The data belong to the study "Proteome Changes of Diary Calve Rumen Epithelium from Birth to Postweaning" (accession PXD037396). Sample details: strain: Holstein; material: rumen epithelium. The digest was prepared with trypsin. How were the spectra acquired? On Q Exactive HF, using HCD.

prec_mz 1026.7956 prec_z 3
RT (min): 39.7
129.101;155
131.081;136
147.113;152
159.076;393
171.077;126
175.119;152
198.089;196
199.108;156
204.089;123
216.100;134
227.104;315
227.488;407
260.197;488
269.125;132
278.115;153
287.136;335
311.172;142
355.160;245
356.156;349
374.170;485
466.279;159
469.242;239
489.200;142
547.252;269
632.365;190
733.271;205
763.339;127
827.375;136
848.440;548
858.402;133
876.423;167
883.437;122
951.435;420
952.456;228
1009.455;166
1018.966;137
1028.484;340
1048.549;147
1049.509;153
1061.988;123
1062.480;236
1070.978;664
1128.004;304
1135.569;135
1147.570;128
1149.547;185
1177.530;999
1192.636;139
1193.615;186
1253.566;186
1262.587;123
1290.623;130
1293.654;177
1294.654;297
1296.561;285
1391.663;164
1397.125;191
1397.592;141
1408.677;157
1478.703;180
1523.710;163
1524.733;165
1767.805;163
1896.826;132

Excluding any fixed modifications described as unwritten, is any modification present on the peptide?
No.

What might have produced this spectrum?
SAQSLSSYNPFEDEDDTGSTVSEKEDIK (very strong, 99%)

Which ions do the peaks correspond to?
y1-H2O 129.101
a2 131.081
y1 147.113
b2 159.076
QS-H2O internal 198.089
QS internal 216.100
y2 260.197
b3-H2O 269.125
YN internal 278.115
b3 287.136
b4-H2O 356.156
b4 374.170
b5-H2O 469.242
PFED internal 489.200
y5 632.365
PFEDED internal 733.271
y7 848.440
y9 1048.549
y19-H2O^2 1061.988
y19-NH3^2 1062.480
y19^2 1070.978
y20^2 1128.004
y10 1135.569
y12 1293.654
y23^2 1296.561
y13-NH3 1391.663
y13 1408.677
y14 1523.710
y16 1767.805
y17 1896.826

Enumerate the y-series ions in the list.
y1, y2, y5, y7, y9, y10, y12, y13, y14, y16, y17, y19, y20 and y23.

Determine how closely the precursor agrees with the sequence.
The deviation from the calculated m/z of 1026.7897 is +5.7 ppm.

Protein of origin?
Protein kinase C and casein kinase substrate in neurons 2 (PACSIN2, Q1RMR9), residues 354 to 381.